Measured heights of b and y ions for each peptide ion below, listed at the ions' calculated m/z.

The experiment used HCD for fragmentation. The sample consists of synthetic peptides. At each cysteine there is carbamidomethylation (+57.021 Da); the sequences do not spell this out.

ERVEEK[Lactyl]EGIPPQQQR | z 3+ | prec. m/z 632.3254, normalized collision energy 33
175.119 9 y1
286.151 1 b2
328.677 15 y5²⁺
377.204 75 y6²⁺
385.219 1 b3
431.236 2 y3
486.735 2 b7²⁺
514.262 5 b4
515.246 2 b8²⁺
559.295 3 y4
620.314 2 b10²⁺
643.305 8 b5
656.347 28 y5
753.400 100 y6
843.421 6 b6
923.506 4 y8
972.463 11 b7
1029.485 58 b8
1142.569 23 b9

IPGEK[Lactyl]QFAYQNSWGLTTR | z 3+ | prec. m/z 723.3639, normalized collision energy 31
175.119 39 y1
211.144 11 b2
276.167 9 y2
363.195 12 b6²⁺
377.214 15 y3
436.729 12 b7²⁺
472.248 14 b8²⁺
490.298 9 y4
547.320 100 y5
553.779 3 b9²⁺
597.324 16 b5
613.302 1 y10²⁺
674.830 18 b11²⁺
725.383 31 b6
733.399 64 y6
786.384 3 y13²⁺
811.386 1 b13²⁺
820.431 32 y7
872.451 35 b7
934.474 49 y8
943.488 49 b8
979.474 2 y16²⁺
1062.533 15 y9
1106.552 13 b9
1225.596 6 y10
1234.610 7 b10
1296.633 3 y11
1348.653 1 b11
1621.765 1 b13

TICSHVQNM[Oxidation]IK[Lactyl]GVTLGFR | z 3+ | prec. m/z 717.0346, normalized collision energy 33
175.119 24 y1
215.139 15 b2
379.209 10 y3
475.277 5 y8²⁺
492.293 8 y4
593.341 23 y5
692.409 9 y6
749.430 100 y7
949.547 52 y8
1062.631 9 y9

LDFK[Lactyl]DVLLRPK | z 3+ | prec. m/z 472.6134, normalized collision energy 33
147.113 4 y1
229.118 23 b2
244.166 27 y2
257.179 3 y4²⁺
313.721 9 y5²⁺
346.169 3 b5²⁺
376.187 5 b3
400.267 29 y3
513.351 100 y4
520.827 21 y8²⁺
576.303 4 b4
594.361 17 y9²⁺
626.435 84 y5
651.874 14 y10²⁺
691.330 16 b5
725.503 44 y6
790.398 3 b6
840.530 96 y7
1040.646 27 y8

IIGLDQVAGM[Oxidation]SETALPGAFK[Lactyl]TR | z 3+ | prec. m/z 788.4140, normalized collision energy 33
175.119 18 y1
227.175 7 b2
276.167 2 y2
284.197 7 b3
312.179 2 y4²⁺
397.281 2 b4
424.735 18 y7²⁺
476.283 3 y3
481.277 2 y8²⁺
623.351 5 y4
640.366 2 b6
694.388 2 y5
739.435 7 b7
751.410 14 y6
810.472 4 b8
848.462 100 y7
867.493 3 b9
961.547 6 y8
1014.529 4 b10
1032.584 3 y9
1040.523 3 y19²⁺
1133.631 4 y10
1230.604 2 b12

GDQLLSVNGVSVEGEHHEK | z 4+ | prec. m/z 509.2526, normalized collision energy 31
147.113 39 y1
173.056 37 b2
275.640 3 y4²⁺
276.155 19 y2
301.114 71 b3
322.154 16 y8³⁺
340.162 15 y5²⁺
351.165 12 y9³⁺
368.672 6 y6²⁺
413.214 24 y3
414.198 24 b4
433.194 21 y7²⁺
441.209 3 y12³⁺
482.728 13 y8²⁺
526.244 100 y9²⁺
550.273 30 y4
575.778 14 y10²⁺
604.289 51 y11²⁺
614.314 10 b6
661.310 57 y12²⁺
679.316 2 y5
710.844 5 y13²⁺
713.383 2 b7
736.337 42 y6
754.360 12 y14²⁺
811.394 2 b16²⁺
827.426 1 b8
865.380 49 y7
884.447 2 b9
964.448 21 y8
1051.480 32 y9

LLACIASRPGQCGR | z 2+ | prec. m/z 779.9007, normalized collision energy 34
175.119 40 y1
227.175 56 b2
232.140 9 y2
298.213 23 b3
392.171 5 y3
458.243 26 b4
459.222 3 y8²⁺
494.741 4 y9²⁺
551.283 13 y10²⁺
631.298 9 y11²⁺
666.817 19 y12²⁺
674.304 100 y6
723.359 8 y13²⁺
729.396 3 b7
885.497 38 b8
988.474 10 y9
1167.630 4 b11
1384.682 10 b13

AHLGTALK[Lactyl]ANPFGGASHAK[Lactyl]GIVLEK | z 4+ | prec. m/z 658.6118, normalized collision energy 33
147.113 20 y1
209.103 25 b2
276.150 21 b6²⁺
276.155 21 y2
322.187 13 b3
389.239 24 y3
432.751 16 b8²⁺
468.269 5 b9²⁺
480.257 8 b5
488.308 12 y4
525.291 4 b10²⁺
528.291 32 y15³⁺
533.816 3 y9²⁺
551.294 37 b6
577.332 5 y10²⁺
641.362 9 y12²⁺
658.413 26 y6
664.378 53 b7
669.872 55 y13²⁺
743.407 48 y14²⁺
748.403 3 b22³⁺
791.933 100 y15²⁺
848.954 10 y16²⁺
858.529 15 y7
864.494 36 b8
884.473 6 y17²⁺
929.567 18 y8
935.531 34 b9
1049.574 15 b10
1066.625 8 y9
1153.658 6 y10
1281.716 4 y12
1338.738 15 y13
1485.806 7 y14

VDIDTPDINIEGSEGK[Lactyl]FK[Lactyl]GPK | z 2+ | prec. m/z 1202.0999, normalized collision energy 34
147.113 19 y1
215.103 16 b2
244.166 27 y2
301.187 34 y3
443.214 15 b4
501.303 43 y4
544.261 16 b5
648.372 39 y5
905.509 37 y7
1034.552 31 y8
1121.584 25 y9
1178.605 100 y10
1307.648 99 y11
1420.732 47 y12
1534.775 55 y13
1859.938 50 y16

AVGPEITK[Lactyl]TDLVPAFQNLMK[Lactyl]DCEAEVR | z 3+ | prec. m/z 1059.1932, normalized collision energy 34
171.113 8 b2
175.119 100 y1
228.134 28 b3
274.187 76 y2
403.230 46 y3
454.230 18 b5
474.267 47 y4
567.314 35 b6
603.310 18 y5
868.477 22 b8
969.525 11 b9
1084.552 70 b10
1197.636 58 b11
1296.705 61 b12
1503.233 12 y25²⁺